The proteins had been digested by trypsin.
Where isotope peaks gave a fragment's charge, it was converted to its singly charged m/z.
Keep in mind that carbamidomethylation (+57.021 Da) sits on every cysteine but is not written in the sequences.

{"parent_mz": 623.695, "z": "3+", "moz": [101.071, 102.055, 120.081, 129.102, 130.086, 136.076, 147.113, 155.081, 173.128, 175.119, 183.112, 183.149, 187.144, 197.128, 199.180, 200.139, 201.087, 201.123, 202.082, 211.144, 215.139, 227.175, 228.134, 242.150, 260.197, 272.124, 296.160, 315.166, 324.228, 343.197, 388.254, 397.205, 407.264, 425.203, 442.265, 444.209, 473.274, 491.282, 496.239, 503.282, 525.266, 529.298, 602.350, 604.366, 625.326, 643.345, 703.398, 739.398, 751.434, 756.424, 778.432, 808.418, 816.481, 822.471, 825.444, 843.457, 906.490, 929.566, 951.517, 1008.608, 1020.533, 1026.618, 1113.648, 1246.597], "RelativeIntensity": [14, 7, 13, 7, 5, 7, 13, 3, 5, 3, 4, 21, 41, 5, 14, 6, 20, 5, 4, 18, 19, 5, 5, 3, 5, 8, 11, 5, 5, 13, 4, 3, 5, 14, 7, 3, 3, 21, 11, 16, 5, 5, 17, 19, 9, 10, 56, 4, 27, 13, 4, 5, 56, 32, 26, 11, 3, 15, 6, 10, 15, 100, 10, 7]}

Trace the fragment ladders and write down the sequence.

Precursor (3+) at m/z 623.695: neutral mass 1868.063 Da.

From the C-terminus, the y series, with water plus one proton (19.018) as its origin:
y1 147.113: +128.095 = K
y2 260.197: +113.084 = L/I
y3 388.254: +128.057 = Q
y4 503.282: +115.028 = D
y5 602.350: +99.068 = V
y6 703.398: +101.048 = T
y7 816.481: +113.083 = L/I
y8 929.566: +113.085 = L/I
y9 1026.618: +97.052 = P
y10 1113.648: +87.030 = S
MH+ minus the last y ion: 755.42 = a gap, left open

b ladder, read from the N-terminal end, beginning with a proton (1.007):
b2 215.139: +214.132 = a gap that may be L/I + T (this step gives no order)
b3 343.197: +128.058 = Q
b4 442.265: +99.068 = V
b5 529.298: +87.033 = S
b6 643.345: +114.047 = N
b7 756.424: +113.079 = L/I
b8 843.457: +87.033 = S

The steps fix <gap 214.132>QVSNLSPLLTVDQLK, where a mass stands for residues that they leave open. Each L may be isoleucine.

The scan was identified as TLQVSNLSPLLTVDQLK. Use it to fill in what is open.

214.132 Da is TL, whose residues add up to 214.132.
The whole peptide comes to 1868.062 Da, against 1868.063 measured.

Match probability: 0.99
Interpreted peaks: 101.071 (imm Q), 129.102 (y1-H2O), 130.086 (y1-NH3), 147.113 (y1), 173.128 (internal-LS-CO), 183.112 (internal-LS-H2O), 183.149 (internal-PL-CO), 187.144 (a2), 197.128 (b2-H2O), 199.180 (internal-LL-CO), 200.139 (internal-QV-CO), 201.123 (internal-LS), 202.082 (internal-SN), 211.144 (internal-PL), 215.139 (b2), 227.175 (internal-LL), 228.134 (internal-QV), 242.150 (internal-LQ), 260.197 (y2), 315.166 (internal-QVS), 324.228 (internal-PLL), 343.197 (b3), 388.254 (y3), 442.265 (b4), 444.209 (internal-TVDQ), 503.282 (y4), 529.298 (b5), 602.350 (y5), 625.326 (b6-H2O), 643.345 (b6), 703.398 (y6), 739.398 (b7-NH3), 756.424 (b7), 816.481 (y7), 825.444 (b8-H2O), 843.457 (b8), 929.566 (y8), 1008.608 (y9-H2O), 1026.618 (y9), 1113.648 (y10)